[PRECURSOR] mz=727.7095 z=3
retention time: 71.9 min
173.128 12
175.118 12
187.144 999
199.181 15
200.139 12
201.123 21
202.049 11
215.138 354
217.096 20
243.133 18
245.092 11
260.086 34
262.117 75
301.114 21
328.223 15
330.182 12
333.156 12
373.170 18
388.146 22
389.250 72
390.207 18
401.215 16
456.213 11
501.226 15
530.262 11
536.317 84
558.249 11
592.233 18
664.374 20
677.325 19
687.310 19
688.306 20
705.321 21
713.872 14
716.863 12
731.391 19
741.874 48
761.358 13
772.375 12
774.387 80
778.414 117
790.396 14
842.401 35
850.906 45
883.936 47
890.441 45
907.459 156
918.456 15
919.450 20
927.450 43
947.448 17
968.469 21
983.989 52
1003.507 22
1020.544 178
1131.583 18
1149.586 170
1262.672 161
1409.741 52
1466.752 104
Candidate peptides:
  TILSGDQGFLELENQFK(+114.04)K, 0.99
PTMs: a diglycine remnant of ubiquitin on K17 | Chemical formula: C97H153N25O32 | Calculated mass: 2180.1113 Da | Mass error: -2.1 ppm | Explained intensity: 81% | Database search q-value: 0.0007 | Termini: one end was not made by the enzyme | Order not fixed by the main ion series: T1-I2, G5-Q7, K17-K18
What each peak is: [(389.250, "y2"), (536.317, "y3"), (664.374, "y4"), (778.414, "y5"), (907.459, "y6"), (1020.544, "y7"), (1149.586, "y8"), (1262.672, "y9"), (1409.741, "y10"), (1466.752, "y11"), (883.936, "y14²⁺"), (927.450, "y15²⁺"), (983.989, "y16²⁺"), (215.138, "b2"), (328.223, "b3"), (772.375, "b8"), (919.450, "b9"), (890.441, "y6-NH3"), (1003.507, "y7-NH3"), (1131.583, "y8-H2O"), (918.456, "y15-H2O²⁺"), (187.144, "a2"), (173.128, "int LS-CO"), (201.123, "int LS"), (243.133, "int LE"), (260.086, "int SGD"), (301.114, "int GDQ"), (333.156, "int QGF"), (373.170, "int LSGD"), (388.146, "int SGDQ")]

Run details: The sample comes from Mus musculus. Sample conditions: material: macrophages; treatment: lipopolysaccharide; extract: K-ε-GG ubiquitin remnant peptide enrichment. The proteins had been digested by trypsin. For these measurements the instrument was Q Exactive and fragmentation was done by HCD.